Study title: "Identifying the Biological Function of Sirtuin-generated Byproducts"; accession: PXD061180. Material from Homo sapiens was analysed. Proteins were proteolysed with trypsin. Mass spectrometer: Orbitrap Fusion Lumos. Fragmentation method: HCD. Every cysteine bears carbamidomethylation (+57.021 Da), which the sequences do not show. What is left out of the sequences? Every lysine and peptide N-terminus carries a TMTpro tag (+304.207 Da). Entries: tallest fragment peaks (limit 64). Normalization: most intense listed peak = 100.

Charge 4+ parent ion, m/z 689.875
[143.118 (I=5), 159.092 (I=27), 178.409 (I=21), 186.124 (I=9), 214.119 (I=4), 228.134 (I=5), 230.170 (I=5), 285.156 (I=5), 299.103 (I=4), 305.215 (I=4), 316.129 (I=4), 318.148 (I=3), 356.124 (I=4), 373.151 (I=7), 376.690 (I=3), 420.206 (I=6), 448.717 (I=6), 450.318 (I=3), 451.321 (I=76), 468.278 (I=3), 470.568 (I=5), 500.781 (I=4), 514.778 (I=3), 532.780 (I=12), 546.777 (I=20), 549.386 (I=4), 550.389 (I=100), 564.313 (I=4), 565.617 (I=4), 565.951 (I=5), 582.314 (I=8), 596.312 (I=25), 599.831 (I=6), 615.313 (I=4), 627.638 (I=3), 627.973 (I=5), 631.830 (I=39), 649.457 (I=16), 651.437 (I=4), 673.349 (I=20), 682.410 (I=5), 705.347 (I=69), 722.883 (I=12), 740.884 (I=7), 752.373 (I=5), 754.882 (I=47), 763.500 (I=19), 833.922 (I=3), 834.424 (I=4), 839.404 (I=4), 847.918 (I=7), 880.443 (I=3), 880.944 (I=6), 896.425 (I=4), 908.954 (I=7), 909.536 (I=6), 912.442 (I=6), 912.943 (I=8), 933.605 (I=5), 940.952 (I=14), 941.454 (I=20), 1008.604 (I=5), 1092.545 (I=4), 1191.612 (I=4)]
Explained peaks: 451.321 -> y1 +K, 550.389 -> y2 +V, 649.457 -> y3 +V, 763.500 -> y4 +N, 933.605 -> y6 +GL, 468.278 -> b1 +Y, 615.313 -> b2 +M(ox), 752.373 -> b3 +H, 376.690 -> b3++, 839.404 -> b4 +S, 420.206 -> b4++, 896.425 -> b5 +G, 448.717 -> b5++, 1092.545 -> b7 +PV, 546.777 -> b7++, 1191.612 -> b8 +V, 596.312 -> b8++, 631.830 -> b9++ +A, 705.347 -> b10++ +M(ox), 754.882 -> b11++ +V, 847.918 -> b12++ +W, 912.442 -> b13++ +E, 940.952 -> b14++ +G, 186.124 -> int NV-CO, 214.119 -> int NV, 228.134 -> int LN, 285.156 -> int GLN, 316.129 -> int WE, 318.148 -> int VAM(ox), 373.151 -> int WEG, 159.092 -> immonium W, 305.215 -> intact tag, 912.943 -> b13++ M+1, 941.454 -> b14++ M+1
Candidate: YM(ox)HSGPVVAM(ox)VWEGLNVVK
Probability correct: 0.99
Runners-up: -
Elemental formula: C113[13C]14H200N26[15N]4O33S2